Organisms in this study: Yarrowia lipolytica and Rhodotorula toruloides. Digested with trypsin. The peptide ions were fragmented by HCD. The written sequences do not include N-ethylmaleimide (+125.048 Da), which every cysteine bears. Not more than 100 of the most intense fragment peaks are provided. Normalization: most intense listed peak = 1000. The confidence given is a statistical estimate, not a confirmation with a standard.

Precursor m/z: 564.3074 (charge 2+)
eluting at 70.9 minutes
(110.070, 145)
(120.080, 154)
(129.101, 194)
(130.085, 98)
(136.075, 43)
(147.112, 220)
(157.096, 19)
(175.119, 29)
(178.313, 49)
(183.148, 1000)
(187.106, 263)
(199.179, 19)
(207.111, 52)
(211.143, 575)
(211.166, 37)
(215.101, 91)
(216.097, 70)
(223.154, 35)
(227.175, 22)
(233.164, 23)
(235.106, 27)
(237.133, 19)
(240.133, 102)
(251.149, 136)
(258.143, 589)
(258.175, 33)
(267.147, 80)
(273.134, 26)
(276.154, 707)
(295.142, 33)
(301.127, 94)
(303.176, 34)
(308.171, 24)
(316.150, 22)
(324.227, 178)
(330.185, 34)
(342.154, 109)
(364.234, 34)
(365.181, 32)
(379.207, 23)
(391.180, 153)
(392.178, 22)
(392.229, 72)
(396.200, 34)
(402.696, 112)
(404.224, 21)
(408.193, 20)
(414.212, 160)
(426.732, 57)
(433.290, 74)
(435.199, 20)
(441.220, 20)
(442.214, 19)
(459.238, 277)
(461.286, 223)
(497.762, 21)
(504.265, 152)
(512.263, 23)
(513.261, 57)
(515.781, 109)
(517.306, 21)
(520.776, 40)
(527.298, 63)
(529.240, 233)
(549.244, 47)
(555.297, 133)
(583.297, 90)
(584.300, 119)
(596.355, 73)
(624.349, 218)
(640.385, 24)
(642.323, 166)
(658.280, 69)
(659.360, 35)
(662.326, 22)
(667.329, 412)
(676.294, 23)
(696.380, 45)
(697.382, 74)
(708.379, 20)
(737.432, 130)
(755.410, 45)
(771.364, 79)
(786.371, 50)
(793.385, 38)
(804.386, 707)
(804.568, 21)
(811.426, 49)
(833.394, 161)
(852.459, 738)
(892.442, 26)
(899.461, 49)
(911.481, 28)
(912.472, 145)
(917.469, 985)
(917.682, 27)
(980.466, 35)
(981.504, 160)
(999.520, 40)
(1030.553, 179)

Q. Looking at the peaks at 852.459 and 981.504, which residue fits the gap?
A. The distance between the peaks is 129.045, which fits the residue mass of glutamate (E), 129.043.

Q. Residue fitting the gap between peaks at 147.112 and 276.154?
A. The step is 129.042; glutamate (E) has residue mass 129.043 and matches it.

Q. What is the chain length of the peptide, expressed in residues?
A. 9 residues long.

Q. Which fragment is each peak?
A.
m/z 147.112: y1 +K
m/z 276.154: y2 +E
m/z 391.180: y3 +D
m/z 504.265: y4 +I
m/z 667.329: y5 +Y
m/z 804.386: y6 +H
m/z 402.696: y6++
m/z 917.469: y7 +L
m/z 459.238: y7++
m/z 1030.553: y8 +I
m/z 515.781: y8++
m/z 211.143: b2 +PI
m/z 324.227: b3 +L
m/z 461.286: b4 +H
m/z 624.349: b5 +Y
m/z 737.432: b6 +I
m/z 852.459: b7 +D
m/z 426.732: b7++
m/z 981.504: b8 +E
m/z 129.101: y1-H2O
m/z 130.085: y1-NH3
m/z 258.143: y2-H2O
m/z 786.371: y6-H2O
m/z 899.461: y7-H2O
m/z 183.148: a2
m/z 433.290: a4
m/z 596.355: a5
m/z 555.297: parent-H2O++
m/z 199.179: internal IL-CO
m/z 223.154: internal LH-CO
m/z 227.175: internal IL
m/z 251.149: internal LH
m/z 273.134: internal HY-CO
m/z 301.127: internal HY
m/z 364.234: internal ILH
m/z 392.178: internal YID
m/z 414.212: internal LHY
m/z 527.298: internal ILHY
m/z 529.240: internal HYID
m/z 110.070: Imm-H
m/z 136.075: Imm-Y

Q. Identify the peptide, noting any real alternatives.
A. PILHYIDEK
Chance of being right: 0.99

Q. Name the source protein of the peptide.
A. Glucose-6-phosphate 1-dehydrogenase (FGENESH: predicted gene_11.271, A0A0K3CJR2, Rhodotorula toruloides), residues 467 to 475 (not unique: other genes encoding it, 2).

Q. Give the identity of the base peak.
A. Peak m/z 183.148 -> a2: the first 2 residues (PI), charge 1+, minus CO.